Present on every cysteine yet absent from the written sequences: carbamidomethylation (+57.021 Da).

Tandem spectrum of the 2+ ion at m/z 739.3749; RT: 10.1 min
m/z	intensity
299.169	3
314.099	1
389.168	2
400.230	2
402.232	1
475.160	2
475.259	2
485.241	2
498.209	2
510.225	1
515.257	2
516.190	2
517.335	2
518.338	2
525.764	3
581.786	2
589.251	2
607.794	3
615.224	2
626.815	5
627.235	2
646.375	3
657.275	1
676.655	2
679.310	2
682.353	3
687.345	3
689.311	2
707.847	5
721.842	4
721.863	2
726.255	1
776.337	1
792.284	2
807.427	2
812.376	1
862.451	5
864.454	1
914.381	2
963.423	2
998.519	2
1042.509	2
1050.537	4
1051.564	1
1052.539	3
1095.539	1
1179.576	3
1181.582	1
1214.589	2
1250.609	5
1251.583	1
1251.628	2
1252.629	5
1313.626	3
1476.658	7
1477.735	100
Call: NLAESTTDEELKK, almost certain
PTMs: none; Theoretical neutral mass: 1476.7308 Da; Bond coverage: 7 of 12; Protein match: Polyadenylate-binding protein (LOC107807539, A0A1S4BES8); Location: 229-241; Precursor neutral mass: 1476.735 Da; Residues whose order the peaks leave open: S5-T6, T7-D8, E10-K13
Explained peaks: b3+ = 299.169 | y4+ = 517.335 | y9++ = 525.764 | y10-NH3++ = 581.786 | y5+ = 646.375 | y12++ = 682.353 | y7+ = 862.451 | y9+ = 1050.537 | y10+ = 1179.576 | y11+ = 1250.609 | b12-H2O+ = 1313.626 | precursor+ = 1477.735

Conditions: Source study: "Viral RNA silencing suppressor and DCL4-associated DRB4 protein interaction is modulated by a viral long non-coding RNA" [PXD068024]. The biological source of the sample is Nicotiana benthamiana. Sample details: material: leaf; treatment: TurboID-EYFP-p14 (bait); extract: streptavidin enrichment of biotinylated proteins; dose: 200 µM biotin; time: 40 h post-infiltration plus 6 h biotin; method: timsTOF Pro 2, DDA. Digestion of the proteins employed trypsin.